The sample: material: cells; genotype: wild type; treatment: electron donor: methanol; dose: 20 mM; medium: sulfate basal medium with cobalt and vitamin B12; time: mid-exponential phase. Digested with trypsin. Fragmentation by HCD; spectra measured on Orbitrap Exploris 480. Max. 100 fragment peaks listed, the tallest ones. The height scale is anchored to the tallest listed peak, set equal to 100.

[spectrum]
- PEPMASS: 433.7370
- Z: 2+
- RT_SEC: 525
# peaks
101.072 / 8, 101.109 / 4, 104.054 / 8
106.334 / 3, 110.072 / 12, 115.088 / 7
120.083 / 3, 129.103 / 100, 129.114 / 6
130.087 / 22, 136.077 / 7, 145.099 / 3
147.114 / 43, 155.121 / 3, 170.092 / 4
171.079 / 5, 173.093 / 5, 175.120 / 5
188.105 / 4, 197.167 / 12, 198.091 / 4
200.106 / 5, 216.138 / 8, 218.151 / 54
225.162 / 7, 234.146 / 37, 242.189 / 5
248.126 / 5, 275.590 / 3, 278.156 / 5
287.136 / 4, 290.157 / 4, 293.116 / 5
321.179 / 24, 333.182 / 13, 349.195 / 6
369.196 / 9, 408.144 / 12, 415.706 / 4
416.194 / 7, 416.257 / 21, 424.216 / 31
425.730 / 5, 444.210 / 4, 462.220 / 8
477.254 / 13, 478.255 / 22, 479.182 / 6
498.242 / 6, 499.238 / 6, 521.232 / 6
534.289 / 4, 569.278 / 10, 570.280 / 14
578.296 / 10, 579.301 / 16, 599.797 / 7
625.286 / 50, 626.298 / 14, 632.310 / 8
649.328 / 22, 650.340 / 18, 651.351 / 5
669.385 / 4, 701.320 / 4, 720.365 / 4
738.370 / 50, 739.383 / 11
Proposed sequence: KLYEDAK
Reliability: 99%
Theoretical neutral mass: 865.4545 Da | Precursor mass error: +5.7 ppm | Share of listed intensity explained: 48% | Bonds covered: 6 of 6 | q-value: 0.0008 | Measured neutral mass: 865.459 Da | Residues the ladder does not order: none
Peak identities: a1+ (101.109), y1-H2O+ (129.103), y1-NH3+ (130.087), Imm-Y (136.077), y1+ (147.114), y2+ (218.151), b2-NH3+ (225.162), b2+ (242.189), y3+ (333.182), internal-YED (408.144), y4-H2O+ (444.210), y4+ (462.220), internal-YEDA (479.182), b4+ (534.289), y5+ (625.286), b5+ (649.328), b6+ (720.365), y6+ (738.370)